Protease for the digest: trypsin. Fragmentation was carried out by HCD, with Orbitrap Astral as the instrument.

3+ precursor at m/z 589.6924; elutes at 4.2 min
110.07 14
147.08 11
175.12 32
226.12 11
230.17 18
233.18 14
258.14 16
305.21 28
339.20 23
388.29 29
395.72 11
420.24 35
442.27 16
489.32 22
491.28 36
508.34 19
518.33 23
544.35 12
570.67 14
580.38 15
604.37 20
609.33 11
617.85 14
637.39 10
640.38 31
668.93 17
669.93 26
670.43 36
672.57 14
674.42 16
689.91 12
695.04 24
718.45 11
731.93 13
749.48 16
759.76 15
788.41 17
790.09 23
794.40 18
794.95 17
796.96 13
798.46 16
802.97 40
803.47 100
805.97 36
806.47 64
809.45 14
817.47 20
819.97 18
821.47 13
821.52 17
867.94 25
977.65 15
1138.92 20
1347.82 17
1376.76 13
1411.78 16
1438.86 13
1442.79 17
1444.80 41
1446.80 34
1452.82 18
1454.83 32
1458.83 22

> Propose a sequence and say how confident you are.
#1 (+304.21)-DAIGEGK(+304.21)VTLR	0.99

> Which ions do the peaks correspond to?
175.12 (y1+), 305.21 (tag ion), 420.24 (b1+), 489.32 (y6++), 491.28 (b2+), 604.37 (b3+), 640.38 (b7++), 674.42 (y10++), 689.91 (b8++), 731.93 (b9-NH3++), 977.65 (y6+), 1347.82 (y10+)

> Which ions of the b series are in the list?
b1, b2, b3, b7 and b8.